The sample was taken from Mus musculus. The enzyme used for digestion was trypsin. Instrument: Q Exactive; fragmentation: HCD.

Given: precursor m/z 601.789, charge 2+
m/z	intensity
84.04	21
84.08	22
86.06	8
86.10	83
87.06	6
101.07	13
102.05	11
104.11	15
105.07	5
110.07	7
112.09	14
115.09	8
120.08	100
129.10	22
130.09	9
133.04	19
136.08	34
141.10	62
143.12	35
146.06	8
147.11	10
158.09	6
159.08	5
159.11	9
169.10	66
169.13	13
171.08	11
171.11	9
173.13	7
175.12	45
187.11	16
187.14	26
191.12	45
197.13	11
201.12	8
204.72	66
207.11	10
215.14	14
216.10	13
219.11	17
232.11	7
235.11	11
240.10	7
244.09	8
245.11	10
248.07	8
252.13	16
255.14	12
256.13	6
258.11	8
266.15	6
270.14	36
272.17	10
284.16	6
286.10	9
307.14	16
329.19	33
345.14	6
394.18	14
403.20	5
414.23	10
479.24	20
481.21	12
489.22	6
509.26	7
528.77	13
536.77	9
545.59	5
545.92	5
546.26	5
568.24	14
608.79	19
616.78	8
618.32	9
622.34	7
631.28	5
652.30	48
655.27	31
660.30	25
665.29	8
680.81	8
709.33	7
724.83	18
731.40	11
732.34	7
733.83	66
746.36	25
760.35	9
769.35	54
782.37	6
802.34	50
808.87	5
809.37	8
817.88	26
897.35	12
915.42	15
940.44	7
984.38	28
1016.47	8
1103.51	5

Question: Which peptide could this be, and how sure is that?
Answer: VSTIFSSSSC[Carbamidomethyl]K
Match confidence: 0.99

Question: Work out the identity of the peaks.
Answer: 84.08 = imm(K-NH3), 86.10 = imm(L/I), 120.08 = imm(F), 129.10 = y1-H2O, 130.09 = y1-NH3, 133.04 = imm(C(cam)), 147.11 = y1, 159.11 = a2, 169.10 = b2-H2O, 187.11 = b2, 270.14 = b3-H2O, 307.14 = y2, 394.18 = y3, 481.21 = y4, 568.24 = y5, 655.27 = y6, 802.34 = y7, 915.42 = y8, 1016.47 = y9, 1103.51 = y10

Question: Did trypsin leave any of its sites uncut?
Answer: Missed sites: 0.

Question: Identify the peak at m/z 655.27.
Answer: For m/z 655.27, the assignment is y6: the last 6 residues (SSSSCK), charge 1+.